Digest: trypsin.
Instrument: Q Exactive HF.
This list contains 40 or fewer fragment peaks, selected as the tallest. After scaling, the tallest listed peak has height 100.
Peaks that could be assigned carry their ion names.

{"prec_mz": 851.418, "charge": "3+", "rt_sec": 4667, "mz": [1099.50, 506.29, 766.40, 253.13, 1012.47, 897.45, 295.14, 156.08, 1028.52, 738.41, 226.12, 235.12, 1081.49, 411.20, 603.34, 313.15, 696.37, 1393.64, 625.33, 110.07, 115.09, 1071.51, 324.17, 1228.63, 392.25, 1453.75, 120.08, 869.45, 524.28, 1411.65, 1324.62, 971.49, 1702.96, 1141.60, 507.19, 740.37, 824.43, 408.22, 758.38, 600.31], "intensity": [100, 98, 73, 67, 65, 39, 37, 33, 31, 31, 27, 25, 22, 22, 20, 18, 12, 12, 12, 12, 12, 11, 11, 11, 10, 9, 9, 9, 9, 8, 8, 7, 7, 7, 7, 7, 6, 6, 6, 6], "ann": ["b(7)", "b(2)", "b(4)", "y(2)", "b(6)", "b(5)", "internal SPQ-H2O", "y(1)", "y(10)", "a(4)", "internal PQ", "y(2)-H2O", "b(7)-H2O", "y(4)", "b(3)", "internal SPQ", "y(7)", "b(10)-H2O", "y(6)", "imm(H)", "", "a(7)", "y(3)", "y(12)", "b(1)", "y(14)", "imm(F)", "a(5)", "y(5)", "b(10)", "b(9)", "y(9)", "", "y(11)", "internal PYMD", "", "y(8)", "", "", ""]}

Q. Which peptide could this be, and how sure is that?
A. {"[TMTpro]-SNPYMDSPQSIGFQATISAPH": "very high, 99%"}

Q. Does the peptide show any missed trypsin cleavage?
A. No missed sites.

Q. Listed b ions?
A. b1, b2, b3, b4, b5, b6, b7, b9 and b10.

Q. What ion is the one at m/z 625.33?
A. mz=625.33; ion=y(6); description=the last 6 residues (TISAPH), charge 1+

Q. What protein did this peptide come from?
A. Protein-L-isoaspartate(D-aspartate) O-methyltransferase (Pcmt1, P22062), residues 43 to 63.